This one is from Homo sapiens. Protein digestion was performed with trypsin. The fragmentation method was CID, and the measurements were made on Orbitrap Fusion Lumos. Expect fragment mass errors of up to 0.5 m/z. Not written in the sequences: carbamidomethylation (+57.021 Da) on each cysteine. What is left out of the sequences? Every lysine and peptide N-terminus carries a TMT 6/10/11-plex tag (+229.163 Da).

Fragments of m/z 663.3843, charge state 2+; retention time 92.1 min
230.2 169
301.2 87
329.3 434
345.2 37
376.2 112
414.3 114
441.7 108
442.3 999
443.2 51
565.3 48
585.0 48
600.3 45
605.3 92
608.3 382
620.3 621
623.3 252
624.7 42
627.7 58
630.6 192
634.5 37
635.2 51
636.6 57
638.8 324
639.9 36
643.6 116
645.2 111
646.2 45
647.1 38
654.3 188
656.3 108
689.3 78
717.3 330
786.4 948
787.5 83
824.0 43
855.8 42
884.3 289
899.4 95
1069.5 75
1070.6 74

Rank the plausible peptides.
VIPS[+79.9663]PFK (99%)

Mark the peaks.
301.2 is a1 | 329.3 is b1 | 345.2 is y4-H3PO4^2 | 376.2 is y1 | 414.3 is a2 | 442.3 is b2 | 443.2 is b2 isotope | 608.3 is b4-H3PO4 | 620.3 is y3 | 654.3 is prec-H2O^2 | 786.4 is y5-H3PO4 | 884.3 is y5 | 899.4 is y6-H3PO4

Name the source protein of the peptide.
Serine hydroxymethyltransferase, mitochondrial (SHMT2, P34897), residues 263 to 269.

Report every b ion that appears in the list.
b1 and b2.